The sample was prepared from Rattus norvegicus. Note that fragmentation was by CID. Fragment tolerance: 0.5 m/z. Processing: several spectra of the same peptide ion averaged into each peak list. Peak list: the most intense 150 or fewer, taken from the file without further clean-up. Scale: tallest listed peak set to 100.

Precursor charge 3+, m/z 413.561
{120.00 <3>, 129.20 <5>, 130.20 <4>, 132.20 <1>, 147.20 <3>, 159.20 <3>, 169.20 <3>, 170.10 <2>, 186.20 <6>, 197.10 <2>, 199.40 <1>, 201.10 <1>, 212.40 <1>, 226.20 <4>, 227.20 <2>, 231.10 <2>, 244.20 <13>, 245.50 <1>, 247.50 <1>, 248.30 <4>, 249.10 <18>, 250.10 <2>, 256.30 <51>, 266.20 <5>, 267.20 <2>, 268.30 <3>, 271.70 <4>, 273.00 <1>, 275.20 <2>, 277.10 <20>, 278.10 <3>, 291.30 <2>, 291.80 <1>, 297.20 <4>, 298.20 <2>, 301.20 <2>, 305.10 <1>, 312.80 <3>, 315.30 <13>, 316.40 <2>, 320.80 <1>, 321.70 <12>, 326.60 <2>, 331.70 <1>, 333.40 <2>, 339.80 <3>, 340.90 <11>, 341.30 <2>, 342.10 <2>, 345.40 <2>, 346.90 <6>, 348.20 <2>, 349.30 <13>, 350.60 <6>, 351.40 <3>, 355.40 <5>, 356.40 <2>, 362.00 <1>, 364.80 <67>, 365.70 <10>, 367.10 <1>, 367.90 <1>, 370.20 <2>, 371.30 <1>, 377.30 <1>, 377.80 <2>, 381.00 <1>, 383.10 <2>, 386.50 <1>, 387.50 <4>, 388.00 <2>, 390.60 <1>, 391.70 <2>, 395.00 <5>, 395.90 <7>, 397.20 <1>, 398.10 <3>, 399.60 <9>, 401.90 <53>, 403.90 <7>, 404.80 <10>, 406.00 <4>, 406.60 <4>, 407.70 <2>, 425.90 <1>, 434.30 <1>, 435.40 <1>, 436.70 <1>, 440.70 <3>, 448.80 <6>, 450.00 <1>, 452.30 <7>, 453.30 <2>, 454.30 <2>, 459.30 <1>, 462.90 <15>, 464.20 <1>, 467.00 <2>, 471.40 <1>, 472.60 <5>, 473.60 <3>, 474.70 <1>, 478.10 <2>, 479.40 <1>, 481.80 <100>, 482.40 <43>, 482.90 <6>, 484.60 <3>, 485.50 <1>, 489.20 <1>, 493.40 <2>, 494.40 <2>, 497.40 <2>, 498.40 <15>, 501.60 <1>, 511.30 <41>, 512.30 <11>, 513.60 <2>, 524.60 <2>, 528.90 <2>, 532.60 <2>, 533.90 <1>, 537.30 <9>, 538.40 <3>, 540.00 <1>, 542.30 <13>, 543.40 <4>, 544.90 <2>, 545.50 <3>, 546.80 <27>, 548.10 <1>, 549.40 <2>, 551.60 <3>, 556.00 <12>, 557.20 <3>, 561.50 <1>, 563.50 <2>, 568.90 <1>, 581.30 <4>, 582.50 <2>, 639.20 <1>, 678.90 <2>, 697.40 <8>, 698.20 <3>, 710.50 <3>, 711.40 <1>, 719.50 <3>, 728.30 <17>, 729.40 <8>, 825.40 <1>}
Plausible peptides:
- FEHKWPVAPK, 99%
Elemental formula: C61H87N15O13
Monoisotopic mass: 1237.6608 Da
Source protein: Leucine-rich repeat-containing protein 7 (Lrrc7, P70587)
Protein positions: 613-622
Order not fixed by the main ion series: F1-E2, H3-K4, P6-V7
Matched peaks: 481.80 -> y8++ | 364.80 -> b5++ or y9+++ | 256.30 -> y5++ | 511.30 -> y5+ | 546.80 -> b9++ or y9++ | 277.10 -> b2+ | 249.10 -> a2+ | 728.30 -> b5+ | 498.40 -> b8++ | 462.90 -> b7++ | 542.30 -> b4+ | 315.30 -> y3+ | 349.30 -> y6++ | 244.20 -> y2+ | 321.70 -> y8+++ | 512.30 -> y5+ 13C | 537.30 -> y9-H2O++ | 697.40 -> y6+ | 729.40 -> b5+ 13C | 226.20 -> y2-H2O+ | 543.40 -> b4+ 13C | 297.20 -> y3-H2O+ | 147.20 -> y1+